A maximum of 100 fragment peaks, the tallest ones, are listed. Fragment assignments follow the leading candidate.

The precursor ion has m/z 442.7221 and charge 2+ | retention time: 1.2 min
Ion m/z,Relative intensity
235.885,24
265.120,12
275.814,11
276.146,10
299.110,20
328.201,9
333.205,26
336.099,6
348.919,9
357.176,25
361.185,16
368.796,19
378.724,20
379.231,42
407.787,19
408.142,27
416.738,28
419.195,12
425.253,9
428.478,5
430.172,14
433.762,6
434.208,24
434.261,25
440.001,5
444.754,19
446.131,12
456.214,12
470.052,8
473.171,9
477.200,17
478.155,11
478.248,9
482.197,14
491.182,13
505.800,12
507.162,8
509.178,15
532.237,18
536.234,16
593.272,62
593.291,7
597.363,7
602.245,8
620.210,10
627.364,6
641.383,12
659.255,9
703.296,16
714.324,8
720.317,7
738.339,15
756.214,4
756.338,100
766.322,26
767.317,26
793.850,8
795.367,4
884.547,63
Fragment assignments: 478.248 -> y4 | 593.272 -> y5 +D | 756.338 -> y6 +Y | 536.234 -> b4 | 720.317 -> b6-H2O | 434.208 -> parent-NH3 2+ | 408.142 -> YDE internal
ID: KYDETTK (very strong, 98%)
Modified residues: none
Backbone bonds with an ion: 4 of 6
Protein match: Membrane protein insertase YidC (yidC, B8H1E8)
Position in protein: 104-110
Protein's organism: Caulobacter vibrioides

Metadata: Source organism: Caulobacter vibrioides NA1000. Recorded for this sample: strain: NA1000; medium: PYE. The proteins had been digested by trypsin. The spectra were recorded on timsTOF Pro.